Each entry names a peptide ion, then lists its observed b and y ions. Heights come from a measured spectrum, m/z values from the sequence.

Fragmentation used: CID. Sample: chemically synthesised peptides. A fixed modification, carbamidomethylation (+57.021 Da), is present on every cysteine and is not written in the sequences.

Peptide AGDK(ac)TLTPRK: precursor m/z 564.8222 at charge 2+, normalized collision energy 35
> 244.093 10 "b3";
> 258.127 2 "b5²⁺";
> 303.214 4 "y2";
> 314.669 3 "b6²⁺";
> 365.193 2 "b7²⁺";
> 400.267 85 "y3";
> 413.719 1 "b8²⁺";
> 414.198 19 "b4";
> 443.279 57 "y7²⁺";
> 491.769 8 "b9²⁺";
> 501.314 100 "y4";
> 515.246 15 "b5";
> 529.304 21 "y9²⁺";
> 614.398 40 "y5";
> 628.330 12 "b6";
> 715.446 56 "y6";
> 729.378 12 "b7";
> 826.430 1 "b8";
> 885.552 14 "y7";
> 982.532 17 "b9";
> 1000.579 13 "y8"

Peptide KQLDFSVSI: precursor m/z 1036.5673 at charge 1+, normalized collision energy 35
> 370.245 3 "b3";
> 485.272 22 "b4";
> 632.340 21 "b5";
> 719.372 16 "b6";
> 780.414 3 "y7";
> 818.441 100 "b7";
> 905.473 41 "b8";
> 908.472 4 "y8"

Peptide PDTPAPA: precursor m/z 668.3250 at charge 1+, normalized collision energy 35
> 187.108 2 "y2";
> 213.087 4 "b2";
> 258.145 1 "y3";
> 314.135 17 "b3";
> 355.198 39 "y4";
> 411.187 1 "b4";
> 456.245 10 "y5";
> 482.225 100 "b5";
> 579.277 5 "b6"

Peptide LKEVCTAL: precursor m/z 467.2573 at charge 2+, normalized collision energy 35
> 132.102 2 "y1";
> 203.139 12 "y2";
> 242.186 22 "b2";
> 304.187 17 "y3";
> 315.668 3 "b5²⁺";
> 366.191 7 "b6²⁺";
> 371.229 11 "b3";
> 401.710 67 "b7²⁺";
> 410.715 8 "y7²⁺";
> 470.297 1 "b4";
> 563.286 7 "y5";
> 630.328 35 "b5";
> 692.328 24 "y6";
> 731.376 23 "b6";
> 802.413 100 "b7";
> 820.423 6 "y7"

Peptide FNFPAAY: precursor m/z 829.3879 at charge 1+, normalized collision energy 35
> 253.118 1 "y2";
> 324.155 1 "y3";
> 409.187 4 "b3";
> 421.208 87 "y4";
> 506.240 2 "b4";
> 568.277 46 "y5";
> 577.277 13 "b5";
> 648.314 100 "b6";
> 682.320 2 "y6"

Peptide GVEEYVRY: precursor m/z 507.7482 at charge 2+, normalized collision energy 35
> 182.081 26 "y1";
> 286.140 7 "b3";
> 338.182 100 "y2";
> 365.182 4 "y5²⁺";
> 415.182 16 "b4";
> 417.211 34 "b7²⁺";
> 429.703 4 "y6²⁺";
> 437.251 89 "y3";
> 479.237 10 "y7²⁺";
> 578.246 4 "b5";
> 600.314 83 "y4";
> 677.314 5 "b6";
> 729.357 38 "y5";
> 833.415 15 "b7"

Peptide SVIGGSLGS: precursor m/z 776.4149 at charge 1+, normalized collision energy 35
> 276.155 1 "y3";
> 300.192 1 "b3";
> 357.213 1 "b4";
> 363.187 3 "y4";
> 414.235 6 "b5";
> 420.209 7 "y5";
> 477.230 34 "y6";
> 501.267 40 "b6";
> 590.314 100 "y7";
> 614.351 100 "b7";
> 671.372 63 "b8";
> 689.383 1 "y8"

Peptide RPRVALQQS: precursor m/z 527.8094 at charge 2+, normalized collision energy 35
> 234.108 16 "y2";
> 254.161 47 "b2";
> 347.230 11 "b6²⁺";
> 410.262 21 "b3";
> 411.259 68 "b7²⁺";
> 449.759 42 "y8²⁺";
> 475.251 100 "y4";
> 509.331 84 "b4";
> 546.288 5 "y5";
> 693.452 5 "b6";
> 801.458 37 "y7";
> 821.510 11 "b7";
> 898.510 42 "y8"

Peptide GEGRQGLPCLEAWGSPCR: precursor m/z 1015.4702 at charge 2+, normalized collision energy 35
> 400.194 4 "b4";
> 432.202 3 "y3";
> 519.234 2 "y4";
> 528.253 2 "b5";
> 576.256 4 "y5";
> 585.274 2 "b6";
> 666.795 2 "y11²⁺";
> 698.358 5 "b7";
> 762.335 4 "y6";
> 815.877 2 "y14²⁺";
> 833.372 22 "y7";
> 893.927 2 "y15²⁺";
> 922.438 100 "y16²⁺";
> 955.441 3 "b9";
> 962.415 4 "y8";
> 986.959 3 "y17²⁺";
> 1068.526 2 "b10";
> 1075.499 2 "y9";
> 1197.568 16 "b11";
> 1235.530 1 "y10";
> 1268.605 5 "b12";
> 1332.582 30 "y11";
> 1454.685 5 "b13";
> 1502.688 4 "y13";
> 1511.706 2 "b14";
> 1598.738 3 "b15";
> 1630.746 4 "y14";
> 1855.821 2 "b17"

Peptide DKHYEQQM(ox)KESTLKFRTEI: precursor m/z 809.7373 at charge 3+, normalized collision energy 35
> 504.298 8 "y8²⁺";
> 518.293 12 "y4";
> 544.251 8 "b4";
> 547.814 19 "y9²⁺";
> 602.774 8 "b9²⁺";
> 612.335 12 "y10²⁺";
> 665.362 38 "y5";
> 667.296 12 "b10²⁺";
> 673.294 12 "b5";
> 710.812 15 "b11²⁺";
> 761.336 19 "b12²⁺";
> 793.457 50 "y6";
> 801.353 27 "b6";
> 877.959 19 "y14²⁺";
> 881.925 8 "b14²⁺";
> 906.541 19 "y7";
> 929.411 4 "b7";
> 942.480 38 "y15²⁺";
> 955.459 8 "b15²⁺";
> 1007.588 15 "y8";
> 1024.012 100 "y16²⁺";
> 1076.447 4 "b8";
> 1084.034 8 "b17²⁺";
> 1092.541 81 "y17²⁺";
> 1094.620 23 "y9";
> 1148.555 4 "b18²⁺";
> 1223.663 12 "y10"

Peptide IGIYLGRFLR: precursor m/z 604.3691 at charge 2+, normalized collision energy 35
> 171.113 1 "b2";
> 175.119 26 "y1";
> 284.197 23 "b3";
> 288.203 8 "y2";
> 324.701 2 "y5²⁺";
> 381.243 9 "y6²⁺";
> 387.237 10 "b7²⁺";
> 435.271 37 "y3";
> 447.260 44 "b4";
> 460.771 10 "b8²⁺";
> 462.774 39 "y7²⁺";
> 517.313 3 "b9²⁺";
> 519.316 45 "y8²⁺";
> 547.827 61 "y9²⁺";
> 560.344 33 "b5";
> 591.373 11 "y4";
> 617.366 2 "b6";
> 648.394 28 "y5";
> 761.478 21 "y6";
> 773.467 18 "b7";
> 920.535 24 "b8";
> 924.541 10 "y7";
> 1033.619 100 "b9";
> 1037.625 1 "y8"

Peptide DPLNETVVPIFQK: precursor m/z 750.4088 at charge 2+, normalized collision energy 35
> 275.171 2 "y2";
> 326.171 4 "b3";
> 422.240 18 "y3";
> 440.214 5 "b4";
> 530.805 2 "y9²⁺";
> 535.324 1 "y4";
> 569.257 13 "b5";
> 587.827 2 "y10²⁺";
> 632.377 100 "y5";
> 644.369 6 "y11²⁺";
> 670.304 10 "b6";
> 692.895 7 "y12²⁺";
> 731.445 40 "y6";
> 769.373 19 "b7";
> 830.513 10 "y7";
> 868.441 69 "b8";
> 931.561 21 "y8";
> 965.494 2 "b9";
> 1060.604 13 "y9";
> 1078.578 15 "b10";
> 1174.647 14 "y10";
> 1225.646 6 "b11";
> 1353.705 5 "b12"

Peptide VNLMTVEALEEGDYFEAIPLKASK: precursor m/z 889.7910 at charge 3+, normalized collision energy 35
> 327.203 6 "b3";
> 458.243 2 "b4";
> 559.291 2 "b5";
> 643.414 12 "y6";
> 658.359 5 "b6";
> 691.372 3 "y12²⁺";
> 719.882 12 "y13²⁺";
> 756.498 1 "y7";
> 784.404 14 "y14²⁺";
> 787.402 2 "b7";
> 827.535 1 "y8";
> 848.925 25 "y15²⁺";
> 858.439 4 "b8";
> 905.467 17 "y16²⁺";
> 940.986 32 "y17²⁺";
> 956.578 2 "y9";
> 971.523 4 "b9";
> 1005.507 65 "y18²⁺";
> 1055.041 45 "y19²⁺";
> 1100.566 2 "b10";
> 1103.646 1 "y10";
> 1105.565 100 "y20²⁺";
> 1171.085 72 "y21²⁺";
> 1227.627 59 "y22²⁺";
> 1229.608 3 "b11";
> 1266.709 2 "y11";
> 1284.649 7 "y23²⁺"

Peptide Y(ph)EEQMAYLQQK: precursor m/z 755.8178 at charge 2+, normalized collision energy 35
> 275.171 11 "y2";
> 373.080 22 "b2";
> 403.230 19 "y3";
> 441.231 1 "y7²⁺";
> 502.122 10 "b3";
> 516.314 79 "y4";
> 569.782 9 "y9²⁺";
> 630.181 22 "b4";
> 634.303 2 "y10²⁺";
> 679.377 100 "y5";
> 750.414 38 "y6";
> 832.258 55 "b6";
> 881.455 42 "y7";
> 995.322 59 "b7";
> 1009.514 18 "y8";
> 1108.406 40 "b8";
> 1138.556 21 "y9";
> 1236.464 17 "b9";
> 1364.523 11 "b10"